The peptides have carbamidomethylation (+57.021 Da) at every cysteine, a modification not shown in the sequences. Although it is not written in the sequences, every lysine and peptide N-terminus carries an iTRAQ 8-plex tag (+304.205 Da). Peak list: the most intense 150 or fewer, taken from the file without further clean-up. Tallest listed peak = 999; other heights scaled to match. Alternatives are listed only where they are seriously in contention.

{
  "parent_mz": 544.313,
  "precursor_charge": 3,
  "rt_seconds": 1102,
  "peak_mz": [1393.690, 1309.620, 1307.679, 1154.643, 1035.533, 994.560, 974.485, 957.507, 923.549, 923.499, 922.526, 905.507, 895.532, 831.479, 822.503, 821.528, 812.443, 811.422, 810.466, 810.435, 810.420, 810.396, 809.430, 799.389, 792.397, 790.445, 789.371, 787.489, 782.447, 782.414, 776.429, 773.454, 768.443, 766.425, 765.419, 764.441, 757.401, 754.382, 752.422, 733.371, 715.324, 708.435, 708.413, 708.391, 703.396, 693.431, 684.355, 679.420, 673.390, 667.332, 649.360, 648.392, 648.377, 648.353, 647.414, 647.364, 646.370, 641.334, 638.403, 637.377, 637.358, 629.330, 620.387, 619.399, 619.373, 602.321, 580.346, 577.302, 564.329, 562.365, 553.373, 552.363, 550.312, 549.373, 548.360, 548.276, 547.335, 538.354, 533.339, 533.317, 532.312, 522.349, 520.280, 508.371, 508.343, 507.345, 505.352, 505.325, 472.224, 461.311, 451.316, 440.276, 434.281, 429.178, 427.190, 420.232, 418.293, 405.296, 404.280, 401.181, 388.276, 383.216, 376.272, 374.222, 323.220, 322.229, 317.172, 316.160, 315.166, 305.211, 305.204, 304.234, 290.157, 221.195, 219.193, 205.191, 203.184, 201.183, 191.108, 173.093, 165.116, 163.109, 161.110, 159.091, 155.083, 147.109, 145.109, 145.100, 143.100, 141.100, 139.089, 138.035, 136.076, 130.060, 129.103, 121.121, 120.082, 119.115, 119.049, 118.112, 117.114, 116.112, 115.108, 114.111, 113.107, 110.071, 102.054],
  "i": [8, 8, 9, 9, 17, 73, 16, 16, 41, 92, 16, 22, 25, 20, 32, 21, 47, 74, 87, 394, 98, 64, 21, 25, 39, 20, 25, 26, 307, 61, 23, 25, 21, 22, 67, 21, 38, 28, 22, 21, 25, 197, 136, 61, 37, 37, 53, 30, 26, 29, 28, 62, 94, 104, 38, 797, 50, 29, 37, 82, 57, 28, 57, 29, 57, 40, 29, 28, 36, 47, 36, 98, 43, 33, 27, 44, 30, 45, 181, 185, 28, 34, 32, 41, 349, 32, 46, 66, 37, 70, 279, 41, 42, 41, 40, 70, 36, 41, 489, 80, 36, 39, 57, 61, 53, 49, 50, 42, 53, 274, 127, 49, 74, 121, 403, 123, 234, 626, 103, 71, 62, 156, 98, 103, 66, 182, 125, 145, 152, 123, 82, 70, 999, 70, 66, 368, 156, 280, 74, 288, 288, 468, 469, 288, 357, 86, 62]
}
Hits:
* VENYLAEGK, probability 99%
Mods: only the fixed ones; Calculated mass: 1629.9187 Da; Cleavages seen: 8 of 8; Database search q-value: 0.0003; Residues the ladder does not order: none
Assignments: immonium E (102.054), tag reporter (113.107), tag reporter (114.111), tag reporter (115.108), tag reporter (116.112), tag reporter (117.114), tag reporter (118.112), tag reporter (119.115), tag reporter (121.121), immonium Y (136.076), tag ion (305.211), b1 (404.280), y1-NH3 (434.281), y1 (451.316), a2 (505.325), y2 (508.343), b2 (533.317), a3 (619.373), y3 (637.377), b3 (647.364), y4 (708.413), b4 (810.435), b5-H2O (905.507), b5 (923.499), b6 (994.560)

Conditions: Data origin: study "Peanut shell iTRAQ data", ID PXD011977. organism=Arachis hypogaea. The sample: run type: fraction series; material: shell; extract: high-pH reversed-phase peptide fraction; itraq channels: mixed treatment conditions. Peptides were generated by digestion with trypsin. MS used: TripleTOF 5600.